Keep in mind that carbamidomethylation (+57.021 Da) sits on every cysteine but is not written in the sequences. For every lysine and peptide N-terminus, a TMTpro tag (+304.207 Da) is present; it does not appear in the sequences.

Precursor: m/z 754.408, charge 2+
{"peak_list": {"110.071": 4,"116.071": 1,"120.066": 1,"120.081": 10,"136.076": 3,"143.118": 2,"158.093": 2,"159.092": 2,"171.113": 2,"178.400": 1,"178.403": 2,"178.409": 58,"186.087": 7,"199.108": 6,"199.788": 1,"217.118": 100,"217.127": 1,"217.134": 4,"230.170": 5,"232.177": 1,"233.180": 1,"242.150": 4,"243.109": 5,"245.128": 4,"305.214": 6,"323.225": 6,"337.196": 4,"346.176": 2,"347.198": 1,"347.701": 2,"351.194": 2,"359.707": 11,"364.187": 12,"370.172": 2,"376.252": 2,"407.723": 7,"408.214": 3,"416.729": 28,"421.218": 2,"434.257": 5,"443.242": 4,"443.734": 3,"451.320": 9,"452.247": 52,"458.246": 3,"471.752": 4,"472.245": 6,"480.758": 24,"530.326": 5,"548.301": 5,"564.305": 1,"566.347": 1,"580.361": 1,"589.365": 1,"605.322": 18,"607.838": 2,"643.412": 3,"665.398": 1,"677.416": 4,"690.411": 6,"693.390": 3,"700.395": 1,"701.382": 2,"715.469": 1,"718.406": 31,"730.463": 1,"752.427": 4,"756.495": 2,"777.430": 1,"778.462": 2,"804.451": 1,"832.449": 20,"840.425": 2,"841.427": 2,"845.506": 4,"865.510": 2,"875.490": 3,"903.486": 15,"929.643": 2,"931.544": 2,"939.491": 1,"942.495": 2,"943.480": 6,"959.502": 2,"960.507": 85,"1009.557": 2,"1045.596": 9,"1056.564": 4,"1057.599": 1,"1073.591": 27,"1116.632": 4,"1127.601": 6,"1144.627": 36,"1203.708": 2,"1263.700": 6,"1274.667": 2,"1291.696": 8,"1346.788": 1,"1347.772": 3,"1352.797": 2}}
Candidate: ENGLNAGLAFPT [0.99]
Formula: C61[13C]7H107N15[15N]2O21 | Monoisotopic mass: 1506.8003 Da | Matched intensity: 59% | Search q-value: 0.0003 | From protein: Methionine aminopeptidase 2 (METAP2, P50579)
Ion assignments: 217.118 -> y2+, 960.507 -> b7+, 1144.627 -> b9+, 718.406 -> b4+, 1073.591 -> b8+, 832.449 -> b5+, 605.322 -> b3+, 903.486 -> b6+, 364.187 -> y3+, 120.081 -> immonium F, 1045.596 -> a8+, 1291.696 -> b10+, 186.087 -> internal NA, 690.411 -> a4+, 199.108 -> y2-H2O+, 943.480 -> b7-NH3+, 1263.700 -> a10+, 305.214 -> tag ion, 1127.601 -> b9-NH3+, 434.257 -> b1+, 243.109 -> internal NAG, 548.301 -> b2+, 245.128 -> internal FP, 1116.632 -> a9+, 1056.564 -> b8-NH3+, 217.134 -> internal FP-CO, 242.150 -> internal AGL, 875.490 -> a6+, 346.176 -> y3-H2O+, 171.113 -> internal GL, 1274.667 -> b10-NH3+, 143.118 -> internal GL-CO, 701.382 -> b4-NH3+, 942.495 -> b7-H2O+, 158.093 -> internal NA-CO, 804.451 -> a5+, 700.395 -> b4-H2O+, 120.066 -> y1+

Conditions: Sample organism: Homo sapiens. The digesting enzyme was trypsin. The mass spectrometer used was Orbitrap Fusion Lumos, with HCD as the fragmentation method.